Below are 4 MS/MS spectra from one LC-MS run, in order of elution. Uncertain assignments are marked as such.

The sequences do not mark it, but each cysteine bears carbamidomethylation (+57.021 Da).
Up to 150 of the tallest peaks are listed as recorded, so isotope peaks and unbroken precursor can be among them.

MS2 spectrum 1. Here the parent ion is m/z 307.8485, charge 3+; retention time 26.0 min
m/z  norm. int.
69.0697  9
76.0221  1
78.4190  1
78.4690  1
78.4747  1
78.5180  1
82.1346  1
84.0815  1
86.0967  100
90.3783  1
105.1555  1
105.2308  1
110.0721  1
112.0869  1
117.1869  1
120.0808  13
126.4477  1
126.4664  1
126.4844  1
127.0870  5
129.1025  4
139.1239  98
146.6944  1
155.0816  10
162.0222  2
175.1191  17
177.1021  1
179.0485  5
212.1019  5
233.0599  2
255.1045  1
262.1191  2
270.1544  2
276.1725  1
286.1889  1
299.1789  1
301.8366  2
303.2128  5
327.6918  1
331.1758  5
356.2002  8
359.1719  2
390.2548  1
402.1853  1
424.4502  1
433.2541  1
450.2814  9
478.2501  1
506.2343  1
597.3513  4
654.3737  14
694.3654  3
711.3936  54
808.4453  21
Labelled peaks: nothing assigned
Rank 1: no reliable match

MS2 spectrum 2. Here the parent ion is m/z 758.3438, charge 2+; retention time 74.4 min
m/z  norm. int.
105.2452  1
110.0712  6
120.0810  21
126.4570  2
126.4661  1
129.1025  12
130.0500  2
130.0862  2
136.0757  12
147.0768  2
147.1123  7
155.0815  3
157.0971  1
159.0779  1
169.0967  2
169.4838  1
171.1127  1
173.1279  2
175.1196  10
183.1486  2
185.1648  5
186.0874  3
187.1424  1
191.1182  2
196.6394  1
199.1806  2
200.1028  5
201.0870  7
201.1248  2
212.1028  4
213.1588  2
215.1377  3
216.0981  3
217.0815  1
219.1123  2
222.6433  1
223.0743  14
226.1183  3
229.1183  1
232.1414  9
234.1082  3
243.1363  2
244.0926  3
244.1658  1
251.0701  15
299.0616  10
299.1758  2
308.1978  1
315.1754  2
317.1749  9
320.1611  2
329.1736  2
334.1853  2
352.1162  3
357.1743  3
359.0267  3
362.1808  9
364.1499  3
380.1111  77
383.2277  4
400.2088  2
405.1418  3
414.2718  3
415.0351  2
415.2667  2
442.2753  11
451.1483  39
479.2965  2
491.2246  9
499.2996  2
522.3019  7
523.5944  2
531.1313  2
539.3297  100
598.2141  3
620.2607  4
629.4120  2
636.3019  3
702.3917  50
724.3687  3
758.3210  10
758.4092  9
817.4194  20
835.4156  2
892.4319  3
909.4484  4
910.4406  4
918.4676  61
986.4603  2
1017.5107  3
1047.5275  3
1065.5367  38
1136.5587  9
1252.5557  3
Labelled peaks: nothing assigned
Rank 1: unknown

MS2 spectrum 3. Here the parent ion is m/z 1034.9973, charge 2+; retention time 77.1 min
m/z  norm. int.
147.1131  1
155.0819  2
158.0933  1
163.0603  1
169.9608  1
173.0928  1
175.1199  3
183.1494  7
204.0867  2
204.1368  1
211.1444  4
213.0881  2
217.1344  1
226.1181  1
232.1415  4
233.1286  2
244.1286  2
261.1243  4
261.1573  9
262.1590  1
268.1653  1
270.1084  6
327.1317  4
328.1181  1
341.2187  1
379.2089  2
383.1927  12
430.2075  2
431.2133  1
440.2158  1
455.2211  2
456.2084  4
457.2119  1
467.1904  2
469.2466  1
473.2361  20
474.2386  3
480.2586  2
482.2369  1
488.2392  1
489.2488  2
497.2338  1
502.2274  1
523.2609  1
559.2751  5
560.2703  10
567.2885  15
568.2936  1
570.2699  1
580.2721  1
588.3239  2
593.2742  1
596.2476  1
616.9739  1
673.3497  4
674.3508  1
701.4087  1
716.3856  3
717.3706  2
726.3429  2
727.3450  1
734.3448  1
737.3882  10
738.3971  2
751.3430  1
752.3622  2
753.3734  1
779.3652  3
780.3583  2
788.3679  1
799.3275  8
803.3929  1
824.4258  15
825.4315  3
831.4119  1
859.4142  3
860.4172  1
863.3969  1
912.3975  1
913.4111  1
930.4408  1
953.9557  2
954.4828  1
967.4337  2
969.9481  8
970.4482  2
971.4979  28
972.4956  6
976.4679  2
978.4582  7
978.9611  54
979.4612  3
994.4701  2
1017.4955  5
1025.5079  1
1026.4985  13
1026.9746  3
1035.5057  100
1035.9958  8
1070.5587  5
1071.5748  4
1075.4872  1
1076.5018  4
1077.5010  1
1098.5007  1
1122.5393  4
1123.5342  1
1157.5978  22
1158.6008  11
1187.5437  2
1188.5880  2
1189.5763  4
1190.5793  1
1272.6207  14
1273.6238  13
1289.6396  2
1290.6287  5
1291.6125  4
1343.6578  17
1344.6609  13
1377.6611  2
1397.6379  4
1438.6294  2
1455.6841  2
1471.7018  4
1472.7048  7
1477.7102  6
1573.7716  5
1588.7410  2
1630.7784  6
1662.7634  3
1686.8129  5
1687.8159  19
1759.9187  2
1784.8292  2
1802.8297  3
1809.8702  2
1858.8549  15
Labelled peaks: nothing assigned
Rank 1: none found

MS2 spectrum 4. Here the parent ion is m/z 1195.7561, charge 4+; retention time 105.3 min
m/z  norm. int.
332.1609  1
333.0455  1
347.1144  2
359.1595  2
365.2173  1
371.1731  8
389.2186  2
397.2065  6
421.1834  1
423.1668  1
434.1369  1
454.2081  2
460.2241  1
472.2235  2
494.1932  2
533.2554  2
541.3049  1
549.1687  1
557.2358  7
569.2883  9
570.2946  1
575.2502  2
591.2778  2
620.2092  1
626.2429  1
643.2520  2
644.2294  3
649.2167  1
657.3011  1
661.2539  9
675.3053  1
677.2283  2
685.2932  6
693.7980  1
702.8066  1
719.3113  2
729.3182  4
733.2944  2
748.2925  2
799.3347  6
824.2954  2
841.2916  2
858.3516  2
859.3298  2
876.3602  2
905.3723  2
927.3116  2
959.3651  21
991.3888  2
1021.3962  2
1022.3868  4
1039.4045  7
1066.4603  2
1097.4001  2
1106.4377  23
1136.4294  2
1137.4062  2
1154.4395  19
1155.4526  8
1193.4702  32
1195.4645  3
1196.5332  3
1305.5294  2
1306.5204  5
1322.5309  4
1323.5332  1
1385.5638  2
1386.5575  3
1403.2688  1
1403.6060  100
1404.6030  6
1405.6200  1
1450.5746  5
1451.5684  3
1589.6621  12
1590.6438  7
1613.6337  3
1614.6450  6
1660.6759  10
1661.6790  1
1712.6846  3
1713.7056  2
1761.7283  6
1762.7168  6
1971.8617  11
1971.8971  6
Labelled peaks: nothing assigned
Rank 1: not identified

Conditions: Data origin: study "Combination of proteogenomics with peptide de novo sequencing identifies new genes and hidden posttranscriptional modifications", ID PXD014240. The biological material was derived from Sordaria macrospora. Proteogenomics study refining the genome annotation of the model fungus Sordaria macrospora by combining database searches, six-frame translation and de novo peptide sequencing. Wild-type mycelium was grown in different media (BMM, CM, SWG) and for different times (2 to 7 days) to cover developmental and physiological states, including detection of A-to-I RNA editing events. Experimental condition: strain: R19027 (wild type); genotype: wild type; genome: PRJNA391581; material: mycelium; time: 7 days; medium: BMM liquid medium; method: trypsin digestion, pH 8. The peptides come from proteins digested with trypsin.